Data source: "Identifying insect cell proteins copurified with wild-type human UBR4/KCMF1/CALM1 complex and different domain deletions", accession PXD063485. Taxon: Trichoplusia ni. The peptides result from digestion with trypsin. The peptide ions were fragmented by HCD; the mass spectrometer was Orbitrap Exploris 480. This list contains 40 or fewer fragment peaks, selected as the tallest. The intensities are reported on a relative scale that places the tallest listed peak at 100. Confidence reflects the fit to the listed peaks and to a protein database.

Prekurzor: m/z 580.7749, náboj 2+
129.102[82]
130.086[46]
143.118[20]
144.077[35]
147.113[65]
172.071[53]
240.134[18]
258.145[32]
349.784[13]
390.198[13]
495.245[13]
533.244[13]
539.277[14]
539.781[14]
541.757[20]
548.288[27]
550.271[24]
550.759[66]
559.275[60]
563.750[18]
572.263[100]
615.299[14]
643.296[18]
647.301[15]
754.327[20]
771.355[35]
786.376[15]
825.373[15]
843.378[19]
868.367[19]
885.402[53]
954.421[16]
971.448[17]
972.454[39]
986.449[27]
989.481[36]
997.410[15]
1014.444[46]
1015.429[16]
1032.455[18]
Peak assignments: y1 +K = 147.113, y3 +NE = 390.198, y5 +EQ = 647.301, y7 +WR = 989.481, y7++ = 495.245, b1 +[+43.0058]-Q = 172.071, b4 +WRE = 643.296, b5 +Q = 771.355, b6 +N = 885.402, b7 +E = 1014.444, y1-H2O = 129.102, y1-NH3 = 130.086, y2-H2O = 258.145, y6-NH3 = 786.376, y7-NH3 = 972.454, b5-NH3 = 754.327, b6-NH3 = 868.367, b7-NH3 = 997.410, a1 = 144.077, a4 = 615.299, a7 = 986.449, parent-NH3++ = 572.263
Best match: [+43.0058]-QWREQNEK [90%]
Mods: carbamylation on the N-terminus
Error: -1.5 ppm
Share of listed intensity explained: 66%
Cleavages seen: 6 of 7
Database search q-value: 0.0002
Neutral mass: 1159.535 Da
Order not shown by the fragments: W2-R3